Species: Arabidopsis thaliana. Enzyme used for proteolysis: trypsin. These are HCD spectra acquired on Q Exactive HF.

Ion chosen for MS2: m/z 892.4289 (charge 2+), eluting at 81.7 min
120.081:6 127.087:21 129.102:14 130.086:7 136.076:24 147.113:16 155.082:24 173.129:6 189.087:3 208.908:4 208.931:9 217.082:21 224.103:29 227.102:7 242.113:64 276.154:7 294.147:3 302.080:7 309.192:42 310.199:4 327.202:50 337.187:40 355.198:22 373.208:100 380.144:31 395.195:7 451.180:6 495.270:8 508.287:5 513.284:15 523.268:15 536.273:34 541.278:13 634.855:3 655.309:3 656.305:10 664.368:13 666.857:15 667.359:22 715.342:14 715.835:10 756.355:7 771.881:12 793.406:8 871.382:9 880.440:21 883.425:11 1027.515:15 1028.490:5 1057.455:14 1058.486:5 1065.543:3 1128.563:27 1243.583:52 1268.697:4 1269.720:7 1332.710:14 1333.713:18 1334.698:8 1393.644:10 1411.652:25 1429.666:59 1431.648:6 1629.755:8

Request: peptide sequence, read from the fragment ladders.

The 2+ precursor at m/z 892.4289 corresponds to a neutral mass of 1782.843 Da.

Here is the y series, read from the C-terminus and starting from water plus a proton (19.018):
y1 147.113: +128.095 = K
y2 276.154: +129.041 = E
y3 373.208: +97.054 = P
y4 536.273: +163.065 = Y
y5 664.368: +128.095 = K
y6 793.406: +129.038 = E
y7 880.440: +87.034 = S
y8 1027.515: +147.075 = F
y9 1128.563: +101.048 = T
y10 1243.583: +115.020 = D
y11 1429.666: +186.083 = W
Final y -> MH+: 354.18 = a gap of unknown composition

b series from the N-terminal end, starting value H+ (1.007):
b2 155.082: +154.075 = perhaps G + P (order unknown)
b3 242.113: +87.031 = S
b4 355.198: +113.085 = L/I
b5 541.278: +186.080 = W
b6 656.305: +115.027 = D
b 1411.652: +755.347 = a gap of unknown composition
Spacing between the final b ion and MH+ minus water: 354.19 = a gap of unknown composition

Combined: <gap 154.075>SLWDTFSEKYPEK. These steps give only the mass of each gap. Mass does not tell L from I, so L stands for either.

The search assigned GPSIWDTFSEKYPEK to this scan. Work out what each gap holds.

GP weighs 154.074, for the gap of 154.075.
The peptide's calculated mass is 1782.846 Da.

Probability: 99%
Annotation:
ion	m/z
y3	373.208
b3	242.113
y11	1429.666
y10	1243.583
a4	327.202
b4-H2O	337.187
y4	536.273
b3-H2O	224.103
y9	1128.563
b12	1411.652
imm Y	136.076
b2	155.082
b4	355.198
a2	127.087
y7	880.440
int. DT	217.082
y1	147.113
y8	1027.515
a5	513.284
b5-H2O	523.268
y1-H2O	129.102
y11++	715.342
y5	664.368
b5	541.278
y12++	771.881
p-H2O++	883.425
b6	656.305
b12-H2O	1393.644
y6	793.406
int. PE	227.102
y2	276.154
y1-NH3	130.086
imm F	120.081
int. DTFS	451.180
int. DT-CO	189.087